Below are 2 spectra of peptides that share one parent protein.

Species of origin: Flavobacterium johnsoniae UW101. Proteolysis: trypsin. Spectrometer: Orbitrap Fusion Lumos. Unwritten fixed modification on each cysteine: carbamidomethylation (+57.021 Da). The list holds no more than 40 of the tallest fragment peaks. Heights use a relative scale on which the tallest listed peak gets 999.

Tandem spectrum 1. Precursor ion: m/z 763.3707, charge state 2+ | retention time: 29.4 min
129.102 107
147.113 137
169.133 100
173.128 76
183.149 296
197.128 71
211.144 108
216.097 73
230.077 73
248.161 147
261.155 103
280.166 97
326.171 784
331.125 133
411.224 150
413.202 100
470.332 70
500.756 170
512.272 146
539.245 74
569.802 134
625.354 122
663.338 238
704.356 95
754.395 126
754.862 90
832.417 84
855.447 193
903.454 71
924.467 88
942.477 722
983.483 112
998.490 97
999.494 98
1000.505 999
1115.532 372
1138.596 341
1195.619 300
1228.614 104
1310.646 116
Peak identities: y1 +K 147.113, y2 +T 248.161, y3 +Y 411.224, y4 +T 512.272, y5 +L 625.354, y6 +E 754.395, y7 +T 855.447, y8 +S 942.477, y10 +PV 1138.596, y10++ 569.802, y11 +G 1195.619, y12 +N(deam) 1310.646, b2 +TN 216.097, b3 +N(deam) 331.125, y1-H2O 129.102, y8-H2O 924.467, precursor-NH3++ 754.862, internal-PV-CO 169.133, internal-PV 197.128, internal-NN(deam) 230.077
Candidate sequences:
1. TNN(deam)GPVSTELTYTK, probability 99%

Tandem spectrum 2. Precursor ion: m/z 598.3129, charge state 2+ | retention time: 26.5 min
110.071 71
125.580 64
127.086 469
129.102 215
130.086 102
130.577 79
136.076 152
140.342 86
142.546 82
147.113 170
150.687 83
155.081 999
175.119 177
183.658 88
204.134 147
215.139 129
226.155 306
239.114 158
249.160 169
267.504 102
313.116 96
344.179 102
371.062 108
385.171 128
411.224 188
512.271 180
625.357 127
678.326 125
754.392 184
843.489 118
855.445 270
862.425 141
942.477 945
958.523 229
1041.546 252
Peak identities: y1 +K 147.113, y3 +YT 411.224, y4 +T 512.271, y5 +L 625.357, y6 +E 754.392, y7 +T 855.445, y8 +S 942.477, y9 +V 1041.546, b2 +GP 155.081, y1-H2O 129.102, y1-NH3 130.086, a2 127.086, a3 226.155, internal-LT 215.139, internal-TEL 344.179, Y immonium 136.076
Candidate sequences:
1. GPVSTELTYTK, probability 99%

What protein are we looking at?
Uncharacterized protein (Fjoh_2059, A5FI83).